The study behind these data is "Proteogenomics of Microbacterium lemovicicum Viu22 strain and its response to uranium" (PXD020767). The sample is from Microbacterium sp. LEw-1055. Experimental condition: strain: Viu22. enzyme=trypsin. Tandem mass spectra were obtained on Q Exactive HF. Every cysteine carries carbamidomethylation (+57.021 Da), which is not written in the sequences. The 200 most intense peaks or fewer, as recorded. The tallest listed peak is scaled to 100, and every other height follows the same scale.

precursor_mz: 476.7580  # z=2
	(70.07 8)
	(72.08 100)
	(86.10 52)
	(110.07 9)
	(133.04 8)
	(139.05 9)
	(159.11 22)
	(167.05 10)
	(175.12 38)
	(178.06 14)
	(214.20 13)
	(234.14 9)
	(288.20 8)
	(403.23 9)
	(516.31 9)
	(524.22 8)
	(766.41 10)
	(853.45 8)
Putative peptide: VSSYLVER - firm
Formula: C42H69N11O14; Error: -1.2 ppm; Intensity explained: 72%; Bonds covered: 5 of 7; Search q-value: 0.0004; Measured neutral mass: 951.501 Da
Identified fragments: 72.08 -> V immonium | 86.10 -> L/I immonium | 175.12 -> y(1) | 159.11 -> a(2) | 766.41 -> y(6) | 403.23 -> y(3) | 516.31 -> y(4) | 853.45 -> y(7)